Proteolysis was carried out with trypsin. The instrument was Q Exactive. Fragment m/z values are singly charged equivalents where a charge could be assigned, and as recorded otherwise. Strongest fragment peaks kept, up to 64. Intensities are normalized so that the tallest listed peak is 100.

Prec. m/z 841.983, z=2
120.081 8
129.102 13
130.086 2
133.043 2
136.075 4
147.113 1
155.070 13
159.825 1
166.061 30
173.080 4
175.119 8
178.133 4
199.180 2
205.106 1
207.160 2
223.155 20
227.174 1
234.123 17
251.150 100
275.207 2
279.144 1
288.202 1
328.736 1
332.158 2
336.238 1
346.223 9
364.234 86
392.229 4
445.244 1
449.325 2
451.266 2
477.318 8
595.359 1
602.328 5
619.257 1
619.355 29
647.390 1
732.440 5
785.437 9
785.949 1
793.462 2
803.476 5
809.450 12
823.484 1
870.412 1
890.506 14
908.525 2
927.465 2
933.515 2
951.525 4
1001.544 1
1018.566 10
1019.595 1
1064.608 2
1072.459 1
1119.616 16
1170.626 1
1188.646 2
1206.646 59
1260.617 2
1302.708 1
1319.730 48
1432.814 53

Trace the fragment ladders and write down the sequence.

Given a precursor m/z of 841.983 and a charge of 2+, the neutral mass equals 1681.951 Da.

y series, C-terminal residue first, counted from water plus a proton (19.018):
y1 175.119: +156.101 = R
y2 288.202: +113.083 = L/I
y? 619.355: +331.153 = an unassigned stretch
y? 732.440: +113.085 = L/I
y? 803.476: +71.036 = A
y? 890.506: +87.030 = S
y? 1018.566: +128.060 = Q
y? 1119.616: +101.050 = T
y? 1206.646: +87.030 = S
y? 1319.730: +113.084 = L/I
y? 1432.814: +113.084 = L/I
Going from the last y ion to the whole peptide (MH+): 250.14 = a gap that could be H + L/I

Starting from a proton (1.007), the b series reads from the N-terminus:
b2 251.150: +250.143 = a gap that could be H + L/I
b3 364.234: +113.084 = L/I
b4 477.318: +113.084 = L/I
b? 793.462: +316.144 = a gap that could be C(+57.02) + R
b? 951.525: +158.063 = a gap that could be A + S, or G + T
b? 1064.608: +113.083 = L/I

These steps get as far as [250.143 Da]LLSTQSAL[331.153 Da]LR, leaving the gaps open. I and L are not distinguished.

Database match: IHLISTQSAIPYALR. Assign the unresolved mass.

- IH: calculated 250.143, observed 250.143
- PYA: calculated 331.153, observed 331.153
Whole peptide: calculated 1681.952 Da, measured 1681.951.

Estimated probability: 0.99
What each peak is:
- 136.08: Y immonium
- 175.12: y1
- 199.18: int. LI-CO
- 223.16: a2
- 227.17: int. LI
- 251.15: b2
- 288.20: y2
- 332.16: int. PYA
- 336.24: a3
- 346.22: b3-H2O
- 364.23: b3
- 445.24: int. AIPY
- 449.33: a4
- 451.27: int. HLIS
- 477.32: b4
- 602.33: y5-NH3
- 619.36: y5
- 647.39: b6-H2O
- 732.44: y6
- 785.44: y14++
- 793.46: b7
- 803.48: y7
- 890.51: y8
- 933.52: b9-H2O
- 951.53: b9
- 1001.54: y9-NH3
- 1018.57: y9
- 1064.61: b10
- 1119.62: y10
- 1188.65: y11-H2O
- 1206.65: y11
- 1302.71: y12-NH3
- 1319.73: y12
- 1432.81: y13